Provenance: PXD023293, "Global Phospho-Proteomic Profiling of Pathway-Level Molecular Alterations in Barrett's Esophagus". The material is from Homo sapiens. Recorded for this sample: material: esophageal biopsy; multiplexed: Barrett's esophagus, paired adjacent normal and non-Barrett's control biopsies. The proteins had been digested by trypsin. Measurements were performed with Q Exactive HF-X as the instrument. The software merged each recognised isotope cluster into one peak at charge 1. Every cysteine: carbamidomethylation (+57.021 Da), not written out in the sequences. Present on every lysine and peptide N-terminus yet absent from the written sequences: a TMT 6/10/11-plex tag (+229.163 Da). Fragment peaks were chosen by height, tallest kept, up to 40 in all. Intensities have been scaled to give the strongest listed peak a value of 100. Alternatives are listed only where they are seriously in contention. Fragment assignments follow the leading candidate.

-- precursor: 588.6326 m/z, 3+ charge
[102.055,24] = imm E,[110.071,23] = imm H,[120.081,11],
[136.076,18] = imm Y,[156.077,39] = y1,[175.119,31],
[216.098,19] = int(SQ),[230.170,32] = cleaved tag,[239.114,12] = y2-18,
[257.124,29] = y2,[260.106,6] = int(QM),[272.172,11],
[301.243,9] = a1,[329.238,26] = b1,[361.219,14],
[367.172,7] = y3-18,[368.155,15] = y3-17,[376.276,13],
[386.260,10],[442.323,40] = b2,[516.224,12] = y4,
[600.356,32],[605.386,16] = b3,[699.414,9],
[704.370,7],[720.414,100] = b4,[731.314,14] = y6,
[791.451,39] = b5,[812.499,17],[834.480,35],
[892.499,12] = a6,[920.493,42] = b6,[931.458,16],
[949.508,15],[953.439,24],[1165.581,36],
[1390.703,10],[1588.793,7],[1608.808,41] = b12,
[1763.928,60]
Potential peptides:
  VLYDAELSQMQTH (confidence 0.99)
Precursor error: -0.2 ppm; Share of listed intensity explained: 62%; Source protein: Keratin, type II cytoskeletal 4 (KRT4, P19013); Measured neutral mass: 1762.876 Da; Order taken from the database: S8-Q9, M10-Q11